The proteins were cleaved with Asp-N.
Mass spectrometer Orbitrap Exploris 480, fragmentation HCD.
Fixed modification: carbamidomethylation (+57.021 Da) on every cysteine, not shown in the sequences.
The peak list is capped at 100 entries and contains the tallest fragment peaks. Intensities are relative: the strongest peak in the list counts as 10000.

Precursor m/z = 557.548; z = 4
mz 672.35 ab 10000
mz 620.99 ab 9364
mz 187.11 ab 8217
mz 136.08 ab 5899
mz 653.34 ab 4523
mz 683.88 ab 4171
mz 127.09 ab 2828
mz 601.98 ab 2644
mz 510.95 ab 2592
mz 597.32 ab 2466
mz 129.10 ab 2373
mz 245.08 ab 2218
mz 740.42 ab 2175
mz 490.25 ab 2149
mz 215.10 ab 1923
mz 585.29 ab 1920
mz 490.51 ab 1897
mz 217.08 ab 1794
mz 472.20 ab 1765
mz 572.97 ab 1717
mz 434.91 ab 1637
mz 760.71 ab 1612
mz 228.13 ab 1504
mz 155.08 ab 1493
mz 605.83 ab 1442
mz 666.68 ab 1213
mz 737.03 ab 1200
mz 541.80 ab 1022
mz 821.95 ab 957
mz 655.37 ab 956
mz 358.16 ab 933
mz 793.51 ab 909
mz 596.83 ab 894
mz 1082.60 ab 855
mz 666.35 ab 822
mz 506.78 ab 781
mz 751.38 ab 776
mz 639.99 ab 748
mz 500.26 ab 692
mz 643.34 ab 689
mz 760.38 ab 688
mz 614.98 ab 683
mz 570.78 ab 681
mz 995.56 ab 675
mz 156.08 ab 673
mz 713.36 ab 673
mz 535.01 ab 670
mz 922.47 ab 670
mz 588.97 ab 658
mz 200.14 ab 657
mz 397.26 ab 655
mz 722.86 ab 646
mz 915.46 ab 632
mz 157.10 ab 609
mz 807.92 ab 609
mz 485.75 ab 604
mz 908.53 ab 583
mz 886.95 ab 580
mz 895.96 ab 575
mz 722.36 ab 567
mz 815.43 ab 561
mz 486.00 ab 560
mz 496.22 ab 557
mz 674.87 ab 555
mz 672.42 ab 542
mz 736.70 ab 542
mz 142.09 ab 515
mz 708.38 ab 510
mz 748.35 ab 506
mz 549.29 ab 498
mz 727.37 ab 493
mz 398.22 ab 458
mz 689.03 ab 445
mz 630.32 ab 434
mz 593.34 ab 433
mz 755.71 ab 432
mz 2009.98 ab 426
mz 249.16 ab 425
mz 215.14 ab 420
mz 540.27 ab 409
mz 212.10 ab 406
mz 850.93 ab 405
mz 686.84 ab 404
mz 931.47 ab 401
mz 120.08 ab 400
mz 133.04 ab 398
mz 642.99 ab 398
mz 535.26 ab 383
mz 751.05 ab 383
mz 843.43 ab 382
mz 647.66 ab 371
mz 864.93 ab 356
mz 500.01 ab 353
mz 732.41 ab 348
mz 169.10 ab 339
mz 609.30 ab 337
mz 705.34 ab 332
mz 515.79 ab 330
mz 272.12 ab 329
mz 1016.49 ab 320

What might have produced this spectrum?
1. DELNIYLGVQSSN(deam)AKRKKY (prob. 99%)

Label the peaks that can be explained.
{"793.51": "y6", "397.26": "y6 2+", "908.53": "y7", "995.56": "y8", "1082.60": "y9", "541.80": "y9 2+", "605.83": "y10 2+", "655.37": "y11 2+", "683.88": "y12 2+", "740.42": "y13 2+", "821.95": "y14 2+", "245.08": "b2", "358.16": "b3", "472.20": "b4", "585.29": "b5", "748.35": "b6", "596.83": "y10-H2O 2+", "597.32": "y10-NH3 2+", "674.87": "y12-H2O 2+", "843.43": "b7-H2O", "886.95": "b16-NH3 2+", "217.08": "a2", "136.08": "immonium Y"}

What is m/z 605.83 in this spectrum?
You are looking at y10 2+ at m/z 605.83, which corresponds to the last 10 residues (QSSNAKRKKY), charge 2+.

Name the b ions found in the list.
b2, b3, b4, b5 and b6.

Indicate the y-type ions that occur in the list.
y6, y7, y8, y9, y10, y11, y12, y13 and y14.